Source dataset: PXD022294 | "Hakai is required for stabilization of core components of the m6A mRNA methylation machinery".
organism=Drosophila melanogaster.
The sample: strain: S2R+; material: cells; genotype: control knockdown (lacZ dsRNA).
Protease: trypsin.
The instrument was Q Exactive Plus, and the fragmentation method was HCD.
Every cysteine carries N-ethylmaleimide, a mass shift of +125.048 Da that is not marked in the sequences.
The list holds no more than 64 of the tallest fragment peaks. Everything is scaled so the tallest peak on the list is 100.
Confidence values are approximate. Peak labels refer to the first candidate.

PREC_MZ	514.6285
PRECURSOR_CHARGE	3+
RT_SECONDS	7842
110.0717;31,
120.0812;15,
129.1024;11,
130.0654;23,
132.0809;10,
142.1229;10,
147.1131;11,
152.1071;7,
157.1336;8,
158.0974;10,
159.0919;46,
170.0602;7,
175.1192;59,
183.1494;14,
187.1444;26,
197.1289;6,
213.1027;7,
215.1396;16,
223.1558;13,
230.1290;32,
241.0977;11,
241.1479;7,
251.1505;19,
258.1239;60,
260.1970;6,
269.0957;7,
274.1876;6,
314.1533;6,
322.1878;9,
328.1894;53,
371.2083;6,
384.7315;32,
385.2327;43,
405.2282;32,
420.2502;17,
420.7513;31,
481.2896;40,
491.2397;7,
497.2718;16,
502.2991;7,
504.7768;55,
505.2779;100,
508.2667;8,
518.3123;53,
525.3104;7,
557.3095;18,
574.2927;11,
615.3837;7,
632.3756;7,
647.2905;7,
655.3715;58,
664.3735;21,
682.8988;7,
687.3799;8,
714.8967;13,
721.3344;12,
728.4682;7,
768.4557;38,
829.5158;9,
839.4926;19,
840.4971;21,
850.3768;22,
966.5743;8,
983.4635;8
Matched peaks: y(1) +K at 147.1131 | y(2) +L at 260.1970 | y(4) +NQ at 502.2991 | y(5) +L at 615.3837 | y(6) +I at 728.4682 | y(7) +T at 829.5158 | y(8) +H at 966.5743 | y(9)++ +M[Oxidation] at 557.3095 | y(11)++ +TI at 664.3735 | y(12)++ +T at 714.8967 | b(2) +LT at 215.1396 | y(1)-H2O at 129.1024 | y(9)-CH4SO++ at 525.3104 | y(11)-CH4SO++ at 632.3756 | y(11)-H2O++ at 655.3715 | y(12)-CH4SO++ at 682.8988 | b(2)-H2O at 197.1289 | a(2) at 187.1444 | imm H at 110.0717
Plausible peptides: {"LTTIM[Oxidation]HTILNQLK": "99%"}
Mods: oxidation on M5 | Molecular formula: C68H120N18O20S | Calculated monoisotopic mass: 1540.8647 Da | Error: -0.7 ppm | Intensity explained: 21% | Bond coverage: 10 of 12 | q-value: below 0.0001 | Protein match: Nuclear pore complex protein Nup205 (Nup205, Q8IQV9) | Location: 1910-1922 | Protein's organism: Drosophila melanogaster | Precursor neutral mass: 1540.864 Da
Probably mixed in: WALHIMVR, 2+, precursor 513.29. Ions: y(1) at 175.1192 | b(2) at 258.1239 | y(2) at 274.1876 | b(3) at 371.2083 | y(3) at 405.2282 | b(4) at 508.2667 | y(4) at 518.3123 | y(6) at 768.4557 | y(7) at 839.4926